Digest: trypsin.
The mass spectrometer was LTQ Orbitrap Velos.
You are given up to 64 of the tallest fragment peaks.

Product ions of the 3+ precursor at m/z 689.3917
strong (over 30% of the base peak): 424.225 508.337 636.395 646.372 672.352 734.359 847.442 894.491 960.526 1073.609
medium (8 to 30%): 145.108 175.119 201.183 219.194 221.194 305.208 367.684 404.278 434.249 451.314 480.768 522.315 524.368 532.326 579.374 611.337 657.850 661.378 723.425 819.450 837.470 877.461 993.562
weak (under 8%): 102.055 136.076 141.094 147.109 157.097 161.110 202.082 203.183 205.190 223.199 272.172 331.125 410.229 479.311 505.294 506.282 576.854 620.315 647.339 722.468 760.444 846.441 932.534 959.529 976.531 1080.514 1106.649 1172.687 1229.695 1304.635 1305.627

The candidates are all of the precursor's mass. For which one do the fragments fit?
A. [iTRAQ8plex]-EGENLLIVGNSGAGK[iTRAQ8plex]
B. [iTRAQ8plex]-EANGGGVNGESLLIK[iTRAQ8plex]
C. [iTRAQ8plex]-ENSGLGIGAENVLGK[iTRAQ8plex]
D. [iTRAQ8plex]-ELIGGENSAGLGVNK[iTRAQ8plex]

A fits best. Count the b and y ions that match: 17 for A, 3 for B, 3 for C and 2 for D.

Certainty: 0.99
Peak assignments: 451.314 is y1, 508.337 is y2, 579.374 is y3, 636.395 is y4, 723.425 is y5, 837.470 is y6, 894.491 is y7, 993.562 is y8, 1106.649 is y9, 434.249 is b1, 620.315 is b3, 734.359 is b4, 847.442 is b5, 960.526 is b6, 1073.609 is b7, 1172.687 is b8, 1229.695 is b9, 410.229 is y6-18^2, 877.461 is y7-17, 976.531 is y8-17, 819.450 is a5, 932.534 is a6, 157.097 is internal VG, 202.082 is internal NS, 102.055 is immonium E